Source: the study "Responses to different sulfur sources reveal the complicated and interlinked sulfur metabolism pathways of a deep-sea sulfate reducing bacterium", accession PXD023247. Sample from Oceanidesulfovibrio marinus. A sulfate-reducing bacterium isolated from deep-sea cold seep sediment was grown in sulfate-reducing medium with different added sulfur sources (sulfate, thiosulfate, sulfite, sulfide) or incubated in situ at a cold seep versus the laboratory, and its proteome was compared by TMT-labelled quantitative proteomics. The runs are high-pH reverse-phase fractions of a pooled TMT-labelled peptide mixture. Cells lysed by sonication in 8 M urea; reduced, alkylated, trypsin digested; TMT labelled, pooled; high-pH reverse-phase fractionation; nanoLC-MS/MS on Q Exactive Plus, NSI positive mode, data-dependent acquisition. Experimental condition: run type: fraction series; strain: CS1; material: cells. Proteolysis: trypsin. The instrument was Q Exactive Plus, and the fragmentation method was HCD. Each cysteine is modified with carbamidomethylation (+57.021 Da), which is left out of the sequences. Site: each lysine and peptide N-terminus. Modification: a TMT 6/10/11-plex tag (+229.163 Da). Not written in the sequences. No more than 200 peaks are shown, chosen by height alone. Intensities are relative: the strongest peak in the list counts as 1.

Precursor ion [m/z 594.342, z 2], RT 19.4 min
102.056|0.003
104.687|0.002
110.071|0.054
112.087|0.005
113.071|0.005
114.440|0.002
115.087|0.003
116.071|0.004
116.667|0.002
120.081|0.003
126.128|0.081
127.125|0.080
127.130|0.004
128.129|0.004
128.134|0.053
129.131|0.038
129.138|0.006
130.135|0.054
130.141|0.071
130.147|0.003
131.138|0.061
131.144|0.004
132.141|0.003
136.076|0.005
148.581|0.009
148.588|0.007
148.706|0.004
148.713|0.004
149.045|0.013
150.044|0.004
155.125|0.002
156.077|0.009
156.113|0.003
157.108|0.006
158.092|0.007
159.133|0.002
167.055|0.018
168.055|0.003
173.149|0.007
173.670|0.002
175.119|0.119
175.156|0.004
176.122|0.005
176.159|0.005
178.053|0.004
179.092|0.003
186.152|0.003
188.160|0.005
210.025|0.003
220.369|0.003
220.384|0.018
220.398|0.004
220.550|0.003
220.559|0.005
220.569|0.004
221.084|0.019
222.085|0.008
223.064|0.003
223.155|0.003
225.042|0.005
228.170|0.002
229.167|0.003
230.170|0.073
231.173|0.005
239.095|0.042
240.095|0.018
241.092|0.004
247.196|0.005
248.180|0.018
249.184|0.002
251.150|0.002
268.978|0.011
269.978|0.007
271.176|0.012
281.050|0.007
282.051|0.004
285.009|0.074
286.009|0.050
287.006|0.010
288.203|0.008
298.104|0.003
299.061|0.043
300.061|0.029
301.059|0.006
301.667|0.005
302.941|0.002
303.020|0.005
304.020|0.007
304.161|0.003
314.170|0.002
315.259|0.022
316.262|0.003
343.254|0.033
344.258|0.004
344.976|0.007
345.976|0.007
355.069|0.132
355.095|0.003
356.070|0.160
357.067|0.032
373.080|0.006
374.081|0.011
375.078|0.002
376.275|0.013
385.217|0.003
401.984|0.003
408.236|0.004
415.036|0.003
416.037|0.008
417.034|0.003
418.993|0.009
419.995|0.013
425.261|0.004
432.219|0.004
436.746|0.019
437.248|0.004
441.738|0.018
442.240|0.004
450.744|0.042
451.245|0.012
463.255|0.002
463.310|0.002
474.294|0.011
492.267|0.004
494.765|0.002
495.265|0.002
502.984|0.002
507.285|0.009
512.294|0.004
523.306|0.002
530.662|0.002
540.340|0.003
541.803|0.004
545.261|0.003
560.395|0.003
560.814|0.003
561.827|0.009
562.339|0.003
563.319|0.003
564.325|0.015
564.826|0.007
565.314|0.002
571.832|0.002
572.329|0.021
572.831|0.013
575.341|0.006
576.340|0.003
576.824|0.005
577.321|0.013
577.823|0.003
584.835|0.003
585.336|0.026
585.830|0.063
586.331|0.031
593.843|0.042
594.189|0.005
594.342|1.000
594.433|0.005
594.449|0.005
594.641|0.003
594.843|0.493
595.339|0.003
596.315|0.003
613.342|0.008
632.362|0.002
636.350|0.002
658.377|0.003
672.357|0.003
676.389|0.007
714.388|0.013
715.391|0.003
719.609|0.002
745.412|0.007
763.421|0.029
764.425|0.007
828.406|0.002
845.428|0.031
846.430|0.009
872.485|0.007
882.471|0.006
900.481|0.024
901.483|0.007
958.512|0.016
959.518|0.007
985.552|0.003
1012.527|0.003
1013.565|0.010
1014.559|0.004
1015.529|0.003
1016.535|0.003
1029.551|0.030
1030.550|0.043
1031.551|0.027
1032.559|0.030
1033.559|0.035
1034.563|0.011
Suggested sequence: LMTTSHIR
Match confidence: 99%
Theoretical neutral mass: 1186.6695 Da
Share of listed intensity explained: 53%
Bond coverage: 7 of 7
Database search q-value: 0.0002
From protein: Dissimilatory-type sulfite reductase subunit beta (dsrB, A0A6P1ZKV4)
Location: 72-79
Precursor neutral mass: 1186.669 Da
Residues the ladder does not order: none
Fragment annotation:
- 110.071: Imm-H
- 112.087: Imm-R-NH3
- 126.128: reporter ion
- 127.125: reporter ion
- 127.130: reporter ion
- 128.129: reporter ion
- 128.134: reporter ion
- 129.131: reporter ion
- 129.138: reporter ion
- 130.135: reporter ion
- 130.141: reporter ion
- 130.147: reporter ion
- 131.138: reporter ion
- 131.144: reporter ion
- 132.141: reporter ion+i
- 157.108: y1-H2O
- 158.092: y1-NH3
- 175.119: y1
- 176.122: y1+i
- 230.170: cleaved tag
- 231.173: cleaved tag+i
- 271.176: y2-NH3
- 288.203: y2
- 315.259: a1
- 316.262: a1+i
- 343.254: b1
- 344.258: b1+i
- 408.236: y3-NH3
- 425.261: y3
- 441.738: b6-H2O^2
- 442.240: b6-H2O^2+i
- 450.744: b6^2
- 451.245: b6^2+i
- 474.294: b2
- 507.285: b7^2
- 512.294: y4
- 575.341: b3
- 576.340: b3+i
- 585.336: precursor-H2O^2
- 585.830: precursor-NH3^2
- 586.331: precursor-NH3^2+i
- 594.342: precursor^2
- 596.315: y5-NH3
- 613.342: y5
- 658.377: b4-H2O
- 676.389: b4
- 714.388: y6
- 715.391: y6+i
- 745.412: b5-H2O
- 763.421: b5
- 764.425: b5+i
- 828.406: y7-NH3
- 845.428: y7
- 846.430: y7+i
- 872.485: a6
- 882.471: b6-H2O
- 900.481: b6
- 901.483: b6+i
- 1013.565: b7